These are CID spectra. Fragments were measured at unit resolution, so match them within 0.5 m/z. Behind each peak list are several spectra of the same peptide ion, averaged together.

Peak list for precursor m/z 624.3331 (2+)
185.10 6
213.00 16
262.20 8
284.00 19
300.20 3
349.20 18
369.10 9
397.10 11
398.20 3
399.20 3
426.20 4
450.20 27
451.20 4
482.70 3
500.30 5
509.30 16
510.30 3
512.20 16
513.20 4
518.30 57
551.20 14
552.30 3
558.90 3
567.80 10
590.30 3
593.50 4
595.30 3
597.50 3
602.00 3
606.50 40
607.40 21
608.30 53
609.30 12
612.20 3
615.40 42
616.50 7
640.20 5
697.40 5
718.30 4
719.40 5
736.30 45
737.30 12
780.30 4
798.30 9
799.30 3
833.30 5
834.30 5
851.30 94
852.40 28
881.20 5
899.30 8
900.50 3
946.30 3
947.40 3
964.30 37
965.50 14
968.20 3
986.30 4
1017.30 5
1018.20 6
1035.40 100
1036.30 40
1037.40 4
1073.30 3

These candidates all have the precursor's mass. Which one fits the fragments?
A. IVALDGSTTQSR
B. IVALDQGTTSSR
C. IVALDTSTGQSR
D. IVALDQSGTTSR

Option B. b and y ions matched to peaks: 16 for A, 24 for B, 16 for C and 18 for D.

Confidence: 99%
Fragment ions:
* 1035.40 = y10
* 851.30 = y8
* 518.30 = y10++
* 608.30 = y6
* 736.30 = y7
* 615.40 = prec-H2O++
* 1036.30 = y10 isotope
* 964.30 = y9
* 852.40 = y8 isotope
* 450.20 = y4
* 284.00 = b3
* 349.20 = y3
* 213.00 = b2
* 509.30 = y10-H2O++
* 512.20 = b5
* 551.20 = y5
* 609.30 = y6 isotope
* 737.30 = y7 isotope
* 397.10 = b4
* 567.80 = y11++
* 369.10 = a4 or y7++
* 798.30 = b8
* 262.20 = y2
* 899.30 = b9
* 185.10 = a2
* 640.20 = b6
* 833.30 = y8-H2O
* 697.40 = b7
* 1017.30 = y10-H2O
* 451.20 = y4 isotope
* 986.30 = b10
* 780.30 = b8-H2O
* 718.30 = y7-H2O
* 426.20 = y8++
* 513.20 = b5 isotope
* 482.70 = y9++
* 552.30 = y5 isotope
* 590.30 = y6-H2O
* 799.30 = b8 isotope
* 946.30 = y9-H2O
* 398.20 = b4 isotope
* 1073.30 = b11